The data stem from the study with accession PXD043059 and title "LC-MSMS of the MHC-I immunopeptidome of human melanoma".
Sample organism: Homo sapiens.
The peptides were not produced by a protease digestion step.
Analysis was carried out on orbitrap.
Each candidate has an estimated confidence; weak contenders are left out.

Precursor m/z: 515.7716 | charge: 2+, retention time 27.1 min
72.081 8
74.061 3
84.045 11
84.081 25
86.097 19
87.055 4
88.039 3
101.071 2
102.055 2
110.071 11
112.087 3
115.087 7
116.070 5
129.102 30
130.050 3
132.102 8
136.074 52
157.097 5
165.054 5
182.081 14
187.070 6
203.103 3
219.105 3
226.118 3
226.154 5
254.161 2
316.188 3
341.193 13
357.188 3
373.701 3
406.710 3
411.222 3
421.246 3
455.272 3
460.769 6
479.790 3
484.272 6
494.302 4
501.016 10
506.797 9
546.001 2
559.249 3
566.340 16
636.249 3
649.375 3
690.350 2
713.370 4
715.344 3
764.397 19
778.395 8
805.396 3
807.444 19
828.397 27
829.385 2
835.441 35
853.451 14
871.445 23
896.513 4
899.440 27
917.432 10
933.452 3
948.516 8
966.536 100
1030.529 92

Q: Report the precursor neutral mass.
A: The neutral mass is 1029.529 Da, from (m/z − 1.00728) × 2.

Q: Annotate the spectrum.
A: 132.102 y1 +I; 690.350 y6; 341.193 b3 +SPR; 566.340 b5 +PK; 713.370 b6 +M(+15.99); 357.188 b6(2+); 828.397 b7 +D; 899.440 b8 +A; 649.375 b6-CH4SO; 835.441 b8-CH4SO; 157.097 a2; 871.445 a8; 1030.529 p; 84.081 imm. K-NH3; 86.097 imm. L/I; 88.039 imm. D; 112.087 imm. R-NH3

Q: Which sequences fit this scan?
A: SPRPKM(+15.99)DAI (very high, 99%)

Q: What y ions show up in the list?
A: y1 and y6.